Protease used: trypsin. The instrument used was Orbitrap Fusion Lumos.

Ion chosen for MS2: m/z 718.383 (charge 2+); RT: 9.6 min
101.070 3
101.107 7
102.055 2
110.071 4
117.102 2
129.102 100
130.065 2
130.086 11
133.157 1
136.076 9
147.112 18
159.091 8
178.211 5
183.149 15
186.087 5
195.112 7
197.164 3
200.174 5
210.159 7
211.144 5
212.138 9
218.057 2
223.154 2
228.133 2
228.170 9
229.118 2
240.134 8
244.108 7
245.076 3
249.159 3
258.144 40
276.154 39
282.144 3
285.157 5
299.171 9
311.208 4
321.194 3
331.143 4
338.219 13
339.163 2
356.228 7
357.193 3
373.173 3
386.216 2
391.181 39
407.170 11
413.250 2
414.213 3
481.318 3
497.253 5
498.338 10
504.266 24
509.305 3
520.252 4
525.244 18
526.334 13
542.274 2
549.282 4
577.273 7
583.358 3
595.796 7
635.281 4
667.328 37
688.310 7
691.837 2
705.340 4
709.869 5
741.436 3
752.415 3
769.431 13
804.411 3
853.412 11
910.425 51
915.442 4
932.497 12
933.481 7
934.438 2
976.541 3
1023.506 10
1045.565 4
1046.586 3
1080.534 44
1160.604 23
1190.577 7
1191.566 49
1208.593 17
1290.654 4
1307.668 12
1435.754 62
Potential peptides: {"KVQGIGWYLDEK": "very strong, 99%"}
Calculated mass: 1434.7507 Da
Cleavages seen: 11 of 11
Order taken from the database: none
Fragment matches:
immonium Q 101.070
a1 101.107
immonium E 102.055
y1-H2O 129.102
y1-NH3 130.086
immonium Y 136.076
y1 147.112
immonium W 159.091
internal-QG 186.087
a2 200.174
b2-H2O 210.159
b2-NH3 211.144
internal-VQ 228.133
b2 228.170
internal-LD 229.118
internal-GW 244.108
internal-DE 245.076
y2-H2O 258.144
y2 276.154
internal-VQG 285.157
internal-QGI 299.171
b3-H2O 338.219
b3 356.228
internal-IGW 357.193
y3-H2O 373.173
y3 391.181
internal-GWY 407.170
b4 413.250
internal-GIGW 414.213
a5 498.338
y4 504.266
b5-NH3 509.305
internal-IGWY 520.252
b5 526.334
b6 583.358
y10-H2O++ 595.796
y5 667.328
prec-NH3++ 709.869
a7 741.436
b7 769.431
y6 853.412
y7 910.425
b8 932.497
y8 1023.506
y9 1080.534
b10 1160.604
y10-H2O 1190.577
y10-NH3 1191.566
y10 1208.593
y11 1307.668
prec 1435.754